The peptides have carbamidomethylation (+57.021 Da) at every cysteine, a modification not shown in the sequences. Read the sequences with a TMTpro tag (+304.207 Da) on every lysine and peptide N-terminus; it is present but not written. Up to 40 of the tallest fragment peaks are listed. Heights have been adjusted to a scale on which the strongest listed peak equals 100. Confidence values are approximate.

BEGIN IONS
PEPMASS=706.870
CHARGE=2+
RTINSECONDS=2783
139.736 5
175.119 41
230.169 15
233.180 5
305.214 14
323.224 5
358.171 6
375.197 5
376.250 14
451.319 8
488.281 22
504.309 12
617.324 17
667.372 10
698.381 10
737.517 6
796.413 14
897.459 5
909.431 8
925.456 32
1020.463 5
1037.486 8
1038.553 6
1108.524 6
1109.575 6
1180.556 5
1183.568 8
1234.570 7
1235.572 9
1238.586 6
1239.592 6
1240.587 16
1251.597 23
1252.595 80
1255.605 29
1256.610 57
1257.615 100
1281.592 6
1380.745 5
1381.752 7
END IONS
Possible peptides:
* AQYEEIAQ[Deamidated]R (confident, 99%)
Molecular formula: C55[13C]7H98N14[15N]2O21; Calculated monoisotopic mass: 1411.7268 Da; Share of listed intensity explained: 34%; Observed mass: 1411.725 Da
Fragment assignments: 175.119 = y(1) +R, 375.197 = y(3) +AQ[Deamidated], 488.281 = y(4) +I, 617.324 = y(5) +E, 909.431 = y(7) +YE, 1037.486 = y(8) +Q, 376.250 = b(1) +A, 504.309 = b(2) +Q, 667.372 = b(3) +Y, 796.413 = b(4) +E, 925.456 = b(5) +E, 1109.575 = b(7) +IA, 358.171 = y(3)-NH3, 1020.463 = y(8)-NH3, 897.459 = a(5), 305.214 = tag ion

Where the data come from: Sample source (organism): Homo sapiens. Proteins were digested with trypsin. Run on Orbitrap Exploris 480, fragmented with HCD.